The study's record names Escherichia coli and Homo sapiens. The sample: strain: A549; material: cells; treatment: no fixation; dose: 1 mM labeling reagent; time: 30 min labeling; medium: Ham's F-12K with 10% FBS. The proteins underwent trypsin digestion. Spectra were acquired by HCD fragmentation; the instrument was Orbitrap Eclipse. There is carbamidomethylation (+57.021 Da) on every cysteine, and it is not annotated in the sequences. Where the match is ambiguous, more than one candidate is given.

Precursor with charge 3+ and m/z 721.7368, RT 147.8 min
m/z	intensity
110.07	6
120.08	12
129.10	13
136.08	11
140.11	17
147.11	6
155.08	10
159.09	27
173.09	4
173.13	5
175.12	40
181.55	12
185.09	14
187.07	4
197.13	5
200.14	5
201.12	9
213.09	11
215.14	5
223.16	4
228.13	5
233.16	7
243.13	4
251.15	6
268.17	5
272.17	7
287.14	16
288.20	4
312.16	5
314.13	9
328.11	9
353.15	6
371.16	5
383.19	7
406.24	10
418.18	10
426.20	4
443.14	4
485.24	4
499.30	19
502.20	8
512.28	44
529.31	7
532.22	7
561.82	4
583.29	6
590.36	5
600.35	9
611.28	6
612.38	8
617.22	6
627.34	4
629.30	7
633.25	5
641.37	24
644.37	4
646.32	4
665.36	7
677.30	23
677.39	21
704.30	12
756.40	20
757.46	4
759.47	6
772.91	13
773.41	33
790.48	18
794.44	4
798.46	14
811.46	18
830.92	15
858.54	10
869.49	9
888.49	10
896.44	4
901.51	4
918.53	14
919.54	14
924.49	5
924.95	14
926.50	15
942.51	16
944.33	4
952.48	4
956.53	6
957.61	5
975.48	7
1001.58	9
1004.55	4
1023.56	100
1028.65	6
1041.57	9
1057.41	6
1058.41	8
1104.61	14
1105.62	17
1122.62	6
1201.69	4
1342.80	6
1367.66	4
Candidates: {"VTQQGLK[Propionyl]MVVPGLDGAQIPR": "probable"}
Modified residues: propionylation on K7
Elemental formula: C95H163N27O28S
Theoretical neutral mass: 2162.1882 Da
Error: +0.2 ppm
Backbone bonds with an ion: 12 of 19
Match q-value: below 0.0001
From protein: Fatty acid synthase (FASN, P49327)
Measured neutral mass: 2162.189 Da
Order not fixed by the main ion series: V1-T2, Q3-L6, G15-I18
Interpreted peaks:
m/z 173.13: a2
m/z 175.12: y1
m/z 201.12: b2
m/z 268.17: PGL internal
m/z 272.17: y2
m/z 312.16: b3-NH3
m/z 383.19: PGLD internal
m/z 406.24: b7(2+)
m/z 512.28: y10(2+)
m/z 561.82: y11(2+)
m/z 627.34: b6
m/z 641.37: y6
m/z 756.40: y7
m/z 794.44: b7-NH3
m/z 811.46: b7
m/z 869.49: y8
m/z 924.49: b8-H2O
m/z 926.50: y9
m/z 942.51: b8
m/z 1023.56: y10
m/z 1041.57: b9
m/z 1104.61: y11-H2O
m/z 1105.62: y11-H2O M+1
m/z 1122.62: y11